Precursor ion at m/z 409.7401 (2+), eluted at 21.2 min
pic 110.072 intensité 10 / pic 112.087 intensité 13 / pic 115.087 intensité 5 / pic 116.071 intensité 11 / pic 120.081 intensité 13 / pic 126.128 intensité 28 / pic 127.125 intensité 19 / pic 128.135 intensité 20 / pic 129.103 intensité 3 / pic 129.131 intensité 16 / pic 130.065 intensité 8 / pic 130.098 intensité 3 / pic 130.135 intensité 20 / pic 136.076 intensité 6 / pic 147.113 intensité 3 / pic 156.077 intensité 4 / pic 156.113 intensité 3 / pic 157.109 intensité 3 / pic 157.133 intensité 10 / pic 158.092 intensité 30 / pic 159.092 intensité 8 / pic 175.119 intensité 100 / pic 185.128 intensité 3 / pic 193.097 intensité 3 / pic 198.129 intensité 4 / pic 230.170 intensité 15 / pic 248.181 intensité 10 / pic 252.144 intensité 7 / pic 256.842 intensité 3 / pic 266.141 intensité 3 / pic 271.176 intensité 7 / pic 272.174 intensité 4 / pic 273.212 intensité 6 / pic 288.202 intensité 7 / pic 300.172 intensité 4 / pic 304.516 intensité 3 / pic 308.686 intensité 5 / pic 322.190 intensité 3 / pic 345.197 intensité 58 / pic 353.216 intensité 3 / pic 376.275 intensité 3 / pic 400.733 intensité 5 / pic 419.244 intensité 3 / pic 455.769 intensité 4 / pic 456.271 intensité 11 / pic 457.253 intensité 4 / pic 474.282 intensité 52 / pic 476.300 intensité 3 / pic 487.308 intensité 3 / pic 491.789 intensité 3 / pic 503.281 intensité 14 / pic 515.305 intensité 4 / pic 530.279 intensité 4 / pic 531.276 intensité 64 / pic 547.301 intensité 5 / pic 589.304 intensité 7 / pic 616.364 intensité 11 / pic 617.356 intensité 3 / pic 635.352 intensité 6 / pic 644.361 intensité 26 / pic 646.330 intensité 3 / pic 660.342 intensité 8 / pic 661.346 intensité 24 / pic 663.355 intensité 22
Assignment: unassigned

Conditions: The biological source of the sample is Homo sapiens. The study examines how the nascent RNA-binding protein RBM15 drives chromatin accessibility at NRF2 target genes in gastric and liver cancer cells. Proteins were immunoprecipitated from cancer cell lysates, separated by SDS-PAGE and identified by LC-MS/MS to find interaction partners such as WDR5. Recorded for this sample: extract: immunoprecipitate, in-gel digest. Proteolysis was carried out with trypsin. Fragmentation by HCD; spectra measured on Q Exactive.